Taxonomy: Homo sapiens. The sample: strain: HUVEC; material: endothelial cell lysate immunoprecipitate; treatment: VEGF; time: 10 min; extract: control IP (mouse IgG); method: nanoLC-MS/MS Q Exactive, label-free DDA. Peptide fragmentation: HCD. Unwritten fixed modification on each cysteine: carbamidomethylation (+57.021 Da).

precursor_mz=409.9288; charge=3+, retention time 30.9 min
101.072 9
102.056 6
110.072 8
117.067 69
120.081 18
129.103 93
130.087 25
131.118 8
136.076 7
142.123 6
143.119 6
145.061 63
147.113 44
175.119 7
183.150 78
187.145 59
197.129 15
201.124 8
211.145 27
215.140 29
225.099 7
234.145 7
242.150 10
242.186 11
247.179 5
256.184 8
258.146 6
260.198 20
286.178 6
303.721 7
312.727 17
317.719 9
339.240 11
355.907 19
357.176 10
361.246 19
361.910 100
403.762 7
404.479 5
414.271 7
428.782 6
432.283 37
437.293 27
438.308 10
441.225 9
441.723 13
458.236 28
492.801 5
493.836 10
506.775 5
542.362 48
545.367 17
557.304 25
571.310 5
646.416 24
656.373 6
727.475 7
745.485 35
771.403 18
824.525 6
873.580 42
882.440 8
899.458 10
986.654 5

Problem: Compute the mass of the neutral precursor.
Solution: 1226.765 Da, the result of (m/z minus 1.00728) times 3.

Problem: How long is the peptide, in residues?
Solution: 12 amino acid residues.

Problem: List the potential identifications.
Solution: GSPIKVTLATLK [99%]

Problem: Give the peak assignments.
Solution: a2 = 117.067; y1-H2O = 129.103; y1-NH3 = 130.087; b2 = 145.061; y1 = 147.113; int. PI-CO = 183.150; int. TL-CO = 187.145; int. TL-H2O = 197.129; int. VT = 201.124; int. PI = 211.145; int. TL = 215.140; b5++ = 242.150; y2-H2O = 242.186; y2 = 260.198; int. TLA = 286.178; int. PIK = 339.240; y3 = 361.246; y10+++ = 361.910; y4-H2O = 414.271; y8-NH3++ = 428.782; y4 = 432.283; y8++ = 437.293; int. PIKV = 438.308; y9++ = 493.836; y10++ = 542.362; y5 = 545.367; y6 = 646.416; y7-H2O = 727.475; y7 = 745.485; y8 = 873.580